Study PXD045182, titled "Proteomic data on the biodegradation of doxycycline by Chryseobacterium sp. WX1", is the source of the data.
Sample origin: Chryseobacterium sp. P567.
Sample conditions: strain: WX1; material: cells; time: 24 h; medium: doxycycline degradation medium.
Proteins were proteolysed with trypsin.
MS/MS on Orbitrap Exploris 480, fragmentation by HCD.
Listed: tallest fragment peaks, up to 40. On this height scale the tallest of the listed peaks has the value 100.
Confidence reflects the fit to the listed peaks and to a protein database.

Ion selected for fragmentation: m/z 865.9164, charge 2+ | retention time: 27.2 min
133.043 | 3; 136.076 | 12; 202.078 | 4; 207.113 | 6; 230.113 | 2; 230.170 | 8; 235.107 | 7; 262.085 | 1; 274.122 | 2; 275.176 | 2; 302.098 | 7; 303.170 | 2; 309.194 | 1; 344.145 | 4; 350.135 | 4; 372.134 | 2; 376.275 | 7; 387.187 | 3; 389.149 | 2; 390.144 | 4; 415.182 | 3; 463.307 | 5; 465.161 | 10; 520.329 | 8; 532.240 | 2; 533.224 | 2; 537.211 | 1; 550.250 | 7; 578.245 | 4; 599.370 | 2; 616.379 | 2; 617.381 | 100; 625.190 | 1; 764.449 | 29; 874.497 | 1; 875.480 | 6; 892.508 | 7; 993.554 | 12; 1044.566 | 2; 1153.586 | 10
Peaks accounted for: 133.04 (immonium C(cam)) | 136.08 (immonium Y) | 207.11 (a2) | 230.11 (int TQ) | 230.17 (cleaved tag) | 235.11 (b2) | 262.09 (int C(+57.02)T) | 274.12 (int LC(+57.02)) | 302.10 (int ADD) | 344.15 (int DDL) | 350.14 (b3) | 372.13 (int C(+57.02)TQ-H2O) | 376.28 (y1) | 389.15 (int DLC(+57.02)) | 390.14 (int C(+57.02)TQ) | 415.18 (int ADDL) | 463.31 (y2) | 465.16 (b4) | 520.33 (y3) | 537.21 (int C(+57.02)TQF) | 550.25 (a5) | 578.25 (b5) | 599.37 (y4-H2O) | 617.38 (y4) | 764.45 (y5) | 874.50 (y6-H2O) | 875.48 (y6-NH3) | 892.51 (y6) | 993.55 (y7) | 1153.59 (y8)
Likeliest peptide: YADDLC(+57.02)TQFPGSK(+229.16) (confidence 99%)
PTMs: carbamidomethylation on C6 and a TMT 6/10/11-plex tag on K13 | Monoisotopic mass: 1729.8184 Da | Intensity explained: 93% | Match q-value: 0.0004 | Source protein: Beta-ketoacyl-[acyl-carrier-protein] synthase III (fabH, A0A411DIT0) | Protein positions: 195-207 | Measured neutral mass: 1729.818 Da | Order taken from the database: Y1-A2